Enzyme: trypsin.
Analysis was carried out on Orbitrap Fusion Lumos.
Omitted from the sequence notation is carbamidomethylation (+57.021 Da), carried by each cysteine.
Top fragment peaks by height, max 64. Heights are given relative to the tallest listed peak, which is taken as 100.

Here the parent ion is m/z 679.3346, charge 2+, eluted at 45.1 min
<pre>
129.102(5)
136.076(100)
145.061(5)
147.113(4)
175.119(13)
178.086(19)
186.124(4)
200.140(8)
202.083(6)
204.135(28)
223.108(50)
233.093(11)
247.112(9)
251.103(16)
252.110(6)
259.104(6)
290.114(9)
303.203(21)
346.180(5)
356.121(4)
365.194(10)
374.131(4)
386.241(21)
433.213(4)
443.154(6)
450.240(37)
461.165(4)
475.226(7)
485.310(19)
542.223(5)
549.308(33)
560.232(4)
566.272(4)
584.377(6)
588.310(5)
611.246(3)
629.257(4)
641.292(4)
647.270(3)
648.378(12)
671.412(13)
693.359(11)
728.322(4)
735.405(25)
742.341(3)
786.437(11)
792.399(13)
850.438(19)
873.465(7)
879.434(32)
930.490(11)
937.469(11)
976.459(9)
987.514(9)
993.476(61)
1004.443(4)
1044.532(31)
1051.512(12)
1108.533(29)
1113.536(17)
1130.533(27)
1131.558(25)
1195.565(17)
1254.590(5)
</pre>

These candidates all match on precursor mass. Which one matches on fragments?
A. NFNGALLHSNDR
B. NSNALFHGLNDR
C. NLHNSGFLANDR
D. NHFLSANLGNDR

NLHNSGFLANDR, choice C. In terms of matched b and y ions, the counts are 1 for A, 2 for B, 9 for C and 2 for D.

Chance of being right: 0.99
Interpreted peaks:
175.119  y1
200.140  a2
259.104  internal-NSG
365.194  b3
475.226  y4
566.272  b5
588.310  y5
792.399  y7
879.434  y8
976.459  y9-NH3
993.476  y9
1130.533  y10
Probable co-eluting peptide: YSGGGSDSVVM[+15.9949]VGK, 2+, precursor 679.82. Ions: y1 147.113, y2 204.135, b2 251.103, y3 303.203, y4 450.240, y5 549.308, y6 648.378, y7 735.405, y8 850.438, y9 937.469, y11 1051.512, y12 1108.533, y13 1195.565